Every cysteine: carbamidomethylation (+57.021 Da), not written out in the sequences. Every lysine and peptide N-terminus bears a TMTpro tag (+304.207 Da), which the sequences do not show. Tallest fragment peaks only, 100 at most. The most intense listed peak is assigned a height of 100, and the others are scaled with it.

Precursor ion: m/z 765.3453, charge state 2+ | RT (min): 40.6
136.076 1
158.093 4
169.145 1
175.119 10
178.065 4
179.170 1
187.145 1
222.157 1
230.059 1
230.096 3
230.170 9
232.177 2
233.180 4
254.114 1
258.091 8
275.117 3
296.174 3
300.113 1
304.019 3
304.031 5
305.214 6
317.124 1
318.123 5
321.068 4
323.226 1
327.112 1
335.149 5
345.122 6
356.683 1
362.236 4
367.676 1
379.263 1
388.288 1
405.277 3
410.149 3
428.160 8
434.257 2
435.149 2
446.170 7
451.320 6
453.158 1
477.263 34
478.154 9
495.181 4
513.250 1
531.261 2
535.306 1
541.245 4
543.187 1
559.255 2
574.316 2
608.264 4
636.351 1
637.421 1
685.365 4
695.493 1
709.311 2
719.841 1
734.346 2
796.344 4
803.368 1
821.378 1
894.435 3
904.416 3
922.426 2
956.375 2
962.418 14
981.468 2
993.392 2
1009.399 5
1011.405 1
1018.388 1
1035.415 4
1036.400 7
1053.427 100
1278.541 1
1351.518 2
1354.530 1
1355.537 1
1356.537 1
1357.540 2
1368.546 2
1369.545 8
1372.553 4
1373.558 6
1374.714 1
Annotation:
175.12	y1 +R
335.15	y2 +C
495.18	y3 +C
608.26	y4 +I
709.31	y5 +T
796.34	y6 +S
956.38	y7 +C
1053.43	y8 +P
362.24	b1 +G
477.26	b2 +D
574.32	b3 +P
734.35	b4 +C
821.38	b5 +S
922.43	b6 +T
158.09	y1-NH3
318.12	y2-NH3
478.15	y3-NH3
1035.42	y8-H2O
1036.40	y8-NH3
803.37	b5-H2O
904.42	b6-H2O
230.10	int(PC-CO)
258.09	int(PC)
321.07	int(CC)
327.11	int(PCS-H2O)
345.12	int(PCS)
446.17	int(PCST)
559.26	int(PCSTI)
305.21	tag ion
Candidate: GDPCSTICCR (0.99)
Modified residues: only the fixed ones | Molecular formula: C53[13C]7H101N17[15N]2O21S3 | Precursor mass error: +0.2 ppm | Precursor neutral mass: 1528.676 Da
Another precursor seems to contribute: ETTEESVK, charge 2, m/z 765.93; its peaks: y1 451.32, b2 535.31, b3 636.35, y3 637.42, b5 894.44, b6 981.47

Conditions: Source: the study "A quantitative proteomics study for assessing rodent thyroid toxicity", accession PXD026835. The sample was taken from Rattus norvegicus. Sample conditions: strain: Wistar (RjHan:WI), male; material: liver; fraction: 2. The digestion used trypsin. The fragmentation method was HCD, and the measurements were made on Q Exactive HF.